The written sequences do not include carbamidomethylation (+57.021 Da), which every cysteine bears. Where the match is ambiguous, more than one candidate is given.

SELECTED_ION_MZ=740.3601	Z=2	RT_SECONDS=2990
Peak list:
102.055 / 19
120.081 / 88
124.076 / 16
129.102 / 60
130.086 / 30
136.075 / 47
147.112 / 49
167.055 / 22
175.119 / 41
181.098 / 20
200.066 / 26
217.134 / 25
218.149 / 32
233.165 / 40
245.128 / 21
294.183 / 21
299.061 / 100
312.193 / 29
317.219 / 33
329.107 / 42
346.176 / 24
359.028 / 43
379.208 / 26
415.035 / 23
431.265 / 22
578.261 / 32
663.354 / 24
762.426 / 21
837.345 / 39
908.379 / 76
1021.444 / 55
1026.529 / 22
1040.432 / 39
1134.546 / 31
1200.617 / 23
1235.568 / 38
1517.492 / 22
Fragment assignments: 120.081 is imm. F | 908.379 is y_9 | 129.102 is y_1-H2O | 147.112 is y_1 | 837.345 is y_8 | 578.261 is y_5 | 1134.546 is y_11 | 130.086 is y_1-NH3 | 312.193 is internal PTL | 217.134 is a_2 | 346.176 is b_3 | 294.183 is internal PTL-H2O | 245.128 is b_2
Peptide call: FPTLLASGDDMQGK
Confidence: confident, 99%
Molecular formula: C64H102N16O22S | Theoretical neutral mass: 1478.7075 Da | Mass error: -1.3 ppm | Cleavages seen: 6 of 13 | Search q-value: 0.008 | Organism: Craspedostauros australis | Stretches of unproven order: F1-P2, S7-D9, D10-G13

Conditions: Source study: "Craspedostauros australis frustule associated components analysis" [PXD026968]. Material from Craspedostauros australis was analysed. Recorded for this sample: material: frustule (cell wall) extract. Protein cleavage by trypsin. The peptides were measured on Q Exactive HF.